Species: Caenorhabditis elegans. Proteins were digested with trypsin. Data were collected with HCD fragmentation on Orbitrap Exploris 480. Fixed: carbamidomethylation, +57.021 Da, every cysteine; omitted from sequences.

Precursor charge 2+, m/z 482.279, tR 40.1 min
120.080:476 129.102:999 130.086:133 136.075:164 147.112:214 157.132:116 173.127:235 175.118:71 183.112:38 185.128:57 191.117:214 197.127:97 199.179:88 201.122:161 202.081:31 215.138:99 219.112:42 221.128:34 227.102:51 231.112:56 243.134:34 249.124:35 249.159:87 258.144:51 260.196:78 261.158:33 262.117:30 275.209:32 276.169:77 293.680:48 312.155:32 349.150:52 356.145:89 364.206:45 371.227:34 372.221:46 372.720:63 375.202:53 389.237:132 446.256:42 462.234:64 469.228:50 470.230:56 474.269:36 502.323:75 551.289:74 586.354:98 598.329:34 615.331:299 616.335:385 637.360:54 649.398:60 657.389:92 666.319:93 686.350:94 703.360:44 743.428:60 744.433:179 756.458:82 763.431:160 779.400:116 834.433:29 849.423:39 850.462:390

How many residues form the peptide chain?
The peptide has 8 residues.

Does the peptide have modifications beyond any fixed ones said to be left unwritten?
No, none to report.

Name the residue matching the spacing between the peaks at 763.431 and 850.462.
Gap of 87.031 observed, consistent with residue mass 87.032 for serine (S).

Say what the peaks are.
y1 +K = 147.112, y3 +LE = 389.237, y4 +L = 502.323, y6 +NF = 763.431, y7 +S = 850.462, b2 +LS = 201.122, b4 +NF = 462.234, y1-H2O = 129.102, y1-NH3 = 130.086, y2-H2O = 258.144, y3-H2O = 371.227, b2-H2O = 183.112, a2 = 173.127, internal-SNF = 349.150, internal-NFL = 375.202, imm F = 120.080

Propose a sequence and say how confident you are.
LSNFLLEK (high)

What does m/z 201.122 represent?
m/z 201.122, ion b2, the first 2 residues (LS), charge 1+.

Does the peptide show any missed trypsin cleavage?
None present.

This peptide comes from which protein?
Unconventional myosin-Ie (hum-1, Q19901), residues 184 to 191.

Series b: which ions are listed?
b2 and b4.